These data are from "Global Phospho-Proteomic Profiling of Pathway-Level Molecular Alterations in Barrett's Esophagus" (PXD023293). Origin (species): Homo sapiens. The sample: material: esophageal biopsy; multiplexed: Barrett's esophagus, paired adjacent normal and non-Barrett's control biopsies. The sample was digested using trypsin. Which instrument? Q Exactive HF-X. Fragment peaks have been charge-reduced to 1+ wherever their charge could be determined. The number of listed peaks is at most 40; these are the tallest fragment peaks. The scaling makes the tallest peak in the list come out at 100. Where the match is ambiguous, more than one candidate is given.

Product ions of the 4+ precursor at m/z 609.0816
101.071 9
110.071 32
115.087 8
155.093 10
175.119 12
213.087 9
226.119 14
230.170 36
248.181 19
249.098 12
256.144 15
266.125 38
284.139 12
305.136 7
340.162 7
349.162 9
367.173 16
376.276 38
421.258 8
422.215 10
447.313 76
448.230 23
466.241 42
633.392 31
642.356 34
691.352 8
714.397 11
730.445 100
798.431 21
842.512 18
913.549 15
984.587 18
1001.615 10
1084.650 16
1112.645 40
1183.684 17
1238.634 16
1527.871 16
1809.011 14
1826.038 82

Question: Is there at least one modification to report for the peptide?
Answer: Yes. Modification entry: a TMT 6/10/11-plex tag on K11 and a TMT 6/10/11-plex tag on K18.

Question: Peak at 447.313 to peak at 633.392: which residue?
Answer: The match is tryptophan (W): gap 186.079, residue mass 186.079.

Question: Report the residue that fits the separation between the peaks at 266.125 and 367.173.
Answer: Between the peaks lies a gap of 101.048, matching threonine (T), for which the residue mass is 101.048.

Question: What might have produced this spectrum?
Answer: HQTVPQNTGGK(+229.16)NPDPWAK(+229.16) (0.99)

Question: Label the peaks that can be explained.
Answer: 101.071 is immonium Q, 110.071 is immonium H, 213.087 is int PD, 226.119 is int PQ, 230.170 is tag ion, 249.098 is b2-NH3, 256.144 is int PW-CO, 266.125 is b2, 284.139 is int PW, 340.162 is int PQN, 349.162 is b3-H2O, 367.173 is b3, 376.276 is y1, 447.313 is y2, 448.230 is b4-H2O, 466.241 is b4, 633.392 is y3, 691.352 is b6, 730.445 is y4, 1527.871 is y10

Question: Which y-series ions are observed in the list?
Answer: y1, y2, y3, y4 and y10.

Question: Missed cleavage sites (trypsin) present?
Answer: The peptide has 1, after K11.

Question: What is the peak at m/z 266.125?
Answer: m/z 266.125 is identified as b2, representing the first 2 residues (HQ), charge 1+.